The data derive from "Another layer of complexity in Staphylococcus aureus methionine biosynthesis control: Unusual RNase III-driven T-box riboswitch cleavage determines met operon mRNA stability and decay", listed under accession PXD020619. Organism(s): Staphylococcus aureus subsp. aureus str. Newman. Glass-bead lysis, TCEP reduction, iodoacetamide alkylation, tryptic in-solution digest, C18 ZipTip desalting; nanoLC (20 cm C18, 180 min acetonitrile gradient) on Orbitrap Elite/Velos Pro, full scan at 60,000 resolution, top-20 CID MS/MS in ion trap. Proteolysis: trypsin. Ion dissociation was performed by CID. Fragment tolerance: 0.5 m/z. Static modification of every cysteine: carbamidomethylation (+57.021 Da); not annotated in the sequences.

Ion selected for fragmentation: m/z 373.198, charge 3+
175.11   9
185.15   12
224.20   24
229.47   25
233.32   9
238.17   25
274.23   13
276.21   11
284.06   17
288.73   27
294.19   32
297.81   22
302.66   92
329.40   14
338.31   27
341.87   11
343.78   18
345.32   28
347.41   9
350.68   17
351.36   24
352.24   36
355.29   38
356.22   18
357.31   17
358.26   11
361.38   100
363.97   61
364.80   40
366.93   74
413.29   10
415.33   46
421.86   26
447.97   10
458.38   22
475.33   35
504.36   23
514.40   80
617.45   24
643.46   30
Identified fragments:
  185.15 y1
  224.20 b2
  238.17 b4 2+
  302.66 b5 2+
  338.31 b3
  352.24 b6 2+
  415.33 y3
  447.97 y7 2+
  475.33 b4
  514.40 y4
  643.46 y5
Peptide call: R(+10.01)GNHEVMVR(+10.01)
Confidence: high
Chemical formula: C32[13C]12H76N10[15N]8O13S
Theoretical neutral mass: 1116.5725 Da
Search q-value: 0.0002
Species: Staphylococcus aureus
Stretches of unproven order: R1-G2, M7-V8